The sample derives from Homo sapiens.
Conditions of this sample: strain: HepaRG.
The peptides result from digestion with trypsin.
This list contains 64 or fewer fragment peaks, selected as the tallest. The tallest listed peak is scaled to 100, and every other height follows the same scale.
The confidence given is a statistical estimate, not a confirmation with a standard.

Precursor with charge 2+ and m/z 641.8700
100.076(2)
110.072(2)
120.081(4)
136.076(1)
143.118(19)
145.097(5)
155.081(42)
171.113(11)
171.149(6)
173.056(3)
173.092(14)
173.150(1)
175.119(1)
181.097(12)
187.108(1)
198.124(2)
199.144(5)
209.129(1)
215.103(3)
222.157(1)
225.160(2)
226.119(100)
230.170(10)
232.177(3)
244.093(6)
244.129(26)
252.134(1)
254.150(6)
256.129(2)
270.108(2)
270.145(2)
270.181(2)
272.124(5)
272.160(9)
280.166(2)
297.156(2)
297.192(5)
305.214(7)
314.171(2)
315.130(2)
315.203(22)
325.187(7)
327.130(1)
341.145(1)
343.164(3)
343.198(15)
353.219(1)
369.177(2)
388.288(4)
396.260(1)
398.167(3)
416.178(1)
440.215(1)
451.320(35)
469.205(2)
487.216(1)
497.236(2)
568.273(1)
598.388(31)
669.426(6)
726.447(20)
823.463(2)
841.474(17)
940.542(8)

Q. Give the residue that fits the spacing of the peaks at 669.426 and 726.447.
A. Peak-to-peak difference 57.021; matches glycine (G), residue mass 57.021.

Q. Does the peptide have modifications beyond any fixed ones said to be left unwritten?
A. Yes: a TMTpro tag on K10.

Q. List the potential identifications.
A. ATAVVDGAFK(tmtpro)
Assignment confidence: very high, 99%

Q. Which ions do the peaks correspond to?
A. 451.320 [y1], 598.388 [y2], 669.426 [y3], 726.447 [y4], 841.474 [y5], 940.542 [y6], 173.092 [b2], 244.129 [b3], 343.198 [b4], 823.463 [y5-H2O], 155.081 [b2-H2O], 226.119 [b3-H2O], 325.187 [b4-H2O], 145.097 [a2], 315.203 [a4], 143.118 [internal-AV-CO], 171.113 [internal-AV], 171.149 [internal-VV-CO], 173.056 [internal-DG], 187.108 [internal-VD-CO], 199.144 [internal-VV], 215.103 [internal-VD], 244.093 [internal-DGA], 254.150 [internal-TAV-H2O], 270.181 [internal-AVV], 272.124 [internal-VDG], 272.160 [internal-TAV], 314.171 [internal-VVD], 343.164 [internal-VDGA], 120.081 [immonium F], 305.214 [tag ion]

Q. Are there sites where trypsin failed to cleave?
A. No.

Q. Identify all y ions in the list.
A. y1, y2, y3, y4, y5 and y6.

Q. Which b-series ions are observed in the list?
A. b2, b3 and b4.

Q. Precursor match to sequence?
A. From the calculated m/z, 641.8699, an error of +0.1 ppm follows.